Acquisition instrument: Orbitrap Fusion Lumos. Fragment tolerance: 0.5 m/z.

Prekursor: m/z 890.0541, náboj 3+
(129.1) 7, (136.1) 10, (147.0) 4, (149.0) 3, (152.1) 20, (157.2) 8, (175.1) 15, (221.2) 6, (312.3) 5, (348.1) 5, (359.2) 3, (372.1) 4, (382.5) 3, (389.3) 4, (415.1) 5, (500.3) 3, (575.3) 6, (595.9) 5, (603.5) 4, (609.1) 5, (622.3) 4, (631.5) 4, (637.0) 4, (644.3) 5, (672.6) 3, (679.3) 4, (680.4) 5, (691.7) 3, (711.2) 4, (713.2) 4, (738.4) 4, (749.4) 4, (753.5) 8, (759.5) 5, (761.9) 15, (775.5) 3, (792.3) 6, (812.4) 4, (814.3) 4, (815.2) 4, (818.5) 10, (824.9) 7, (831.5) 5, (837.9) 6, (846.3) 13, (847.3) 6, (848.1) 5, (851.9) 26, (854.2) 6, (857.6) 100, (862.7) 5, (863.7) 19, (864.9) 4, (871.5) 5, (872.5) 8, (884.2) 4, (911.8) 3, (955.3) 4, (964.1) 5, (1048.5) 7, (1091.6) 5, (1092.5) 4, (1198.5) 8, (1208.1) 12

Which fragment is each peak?
175.1 [y(1) +R] | 389.3 [y(3) +VD] | 575.3 [y(5) +GE] | 812.4 [y(15)++] | 1208.1 [y(22)++] | 964.1 [b(18)++] | 157.2 [y(1)-H2O] | 500.3 [y(4)-H2O] | 644.3 [y(6)-H3PO4] | 846.3 [y(8)-H3PO4] | 1048.5 [y(10)-H3PO4] | 1091.6 [b(21)-H3PO4++] | 1198.5 [b(23)-H3PO4++] | 129.1 [a(1)] | 761.9 [y(14)++ or b(14)++] | 857.6 [parent-H3PO4+++] | 847.3 [y(8)-H3PO4 isotope]

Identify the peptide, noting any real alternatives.
RPKPERPPSTSSSDSDSDS[Phospho]GEVDR
How sure: high, 90%
Close rivals: RPKPERPPSTSSSDSDS[Phospho]DSGEVDR, very low, 5%
The site of the modification is ambiguous.

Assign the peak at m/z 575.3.
That peak, m/z 575.3, is y(5): the last 5 residues (GEVDR), charge 1+.